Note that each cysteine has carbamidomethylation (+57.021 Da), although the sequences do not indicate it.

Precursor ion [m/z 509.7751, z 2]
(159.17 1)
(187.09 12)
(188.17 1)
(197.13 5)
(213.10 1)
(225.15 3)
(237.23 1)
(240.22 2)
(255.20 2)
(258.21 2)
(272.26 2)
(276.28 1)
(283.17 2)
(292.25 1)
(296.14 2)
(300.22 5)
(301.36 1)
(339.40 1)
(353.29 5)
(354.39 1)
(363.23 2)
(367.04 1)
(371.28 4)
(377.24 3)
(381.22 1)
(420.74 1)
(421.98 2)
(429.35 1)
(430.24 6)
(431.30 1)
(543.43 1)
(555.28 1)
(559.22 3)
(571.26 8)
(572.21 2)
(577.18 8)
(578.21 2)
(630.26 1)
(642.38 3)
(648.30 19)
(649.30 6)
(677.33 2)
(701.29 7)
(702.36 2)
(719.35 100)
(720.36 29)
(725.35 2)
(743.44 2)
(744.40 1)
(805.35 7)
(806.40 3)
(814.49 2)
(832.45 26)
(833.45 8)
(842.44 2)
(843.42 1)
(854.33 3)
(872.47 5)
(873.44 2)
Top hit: LADASAITEK
Estimated confidence: 0.98
Modifications: none
Theoretical neutral mass: 1017.5342 Da
Precursor mass error: +1.4 ppm
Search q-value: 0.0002
Protein's organism: Leptospira interrogans
Observed mass: 1017.536 Da
Residues the ladder does not order: L1-D3, S5-I7
Ion assignments: y7 (719.35), y7 M+1 (720.36), y6 (648.30), a5 (430.24), y6 M+1 (649.30), b9 (872.47), b3 (300.22), b4-H2O (353.29), b4 (371.28), y3 (377.24), b7 (642.38), y2-H2O (258.21), b8 (743.44), b3-NH3 (283.17), b8-H2O (725.35), b9 M+1 (873.44), b4-H2O M+1 (354.39), b8 M+1 (744.40)

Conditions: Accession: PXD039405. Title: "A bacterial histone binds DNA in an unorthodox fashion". Sample details: organism: Bdellovibrio bacteriovorus; material: cells; extract: sucrose gradient top fraction (soluble cytosolic proteins); method: LTQ Orbitrap Velos, CID, 120 min stepped gradient. Digest: trypsin. Fragmentation | CID. Fragment masses are of low resolution, good to about 0.5 m/z.